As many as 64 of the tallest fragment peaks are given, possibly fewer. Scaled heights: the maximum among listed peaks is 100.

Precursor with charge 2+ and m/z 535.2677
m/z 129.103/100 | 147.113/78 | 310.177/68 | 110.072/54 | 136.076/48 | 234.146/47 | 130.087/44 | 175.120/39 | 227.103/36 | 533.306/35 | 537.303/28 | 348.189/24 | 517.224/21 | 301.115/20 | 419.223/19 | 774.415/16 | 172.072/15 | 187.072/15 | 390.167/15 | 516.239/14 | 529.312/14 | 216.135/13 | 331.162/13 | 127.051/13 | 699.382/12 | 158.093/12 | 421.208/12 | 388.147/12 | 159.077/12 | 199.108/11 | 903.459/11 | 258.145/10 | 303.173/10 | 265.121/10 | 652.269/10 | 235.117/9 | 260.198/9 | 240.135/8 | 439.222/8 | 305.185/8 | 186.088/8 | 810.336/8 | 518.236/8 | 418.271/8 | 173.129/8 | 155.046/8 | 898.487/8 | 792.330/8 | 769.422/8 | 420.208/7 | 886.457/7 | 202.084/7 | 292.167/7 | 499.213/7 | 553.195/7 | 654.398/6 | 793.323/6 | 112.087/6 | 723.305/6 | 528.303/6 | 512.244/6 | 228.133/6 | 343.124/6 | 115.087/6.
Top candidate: GNEDHVASIK
Match confidence: 0.99
Formula: C44H72N14O17
Calculated mass: 1068.5200 Da
Error: +0.8 ppm
Intensity explained: 37%
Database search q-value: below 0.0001
Stretches of unproven order: G1-N2
Assigned peaks: 129.103 y1-H2O, 147.113 y1, 110.072 imm(H), 130.087 y1-NH3, 301.115 b3, 172.072 b2, 258.145 internal-VAS, 652.269 b6, 260.198 y2, 240.135 internal-VAS-H2O, 810.336 b8, 418.271 y4, 155.046 b2-NH3, 792.330 b8-H2O, 769.422 y7, 553.195 b5, 654.398 y6, 793.323 b8-NH3, 723.305 b7

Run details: Digestion was done with trypsin. The experiment used HCD for fragmentation.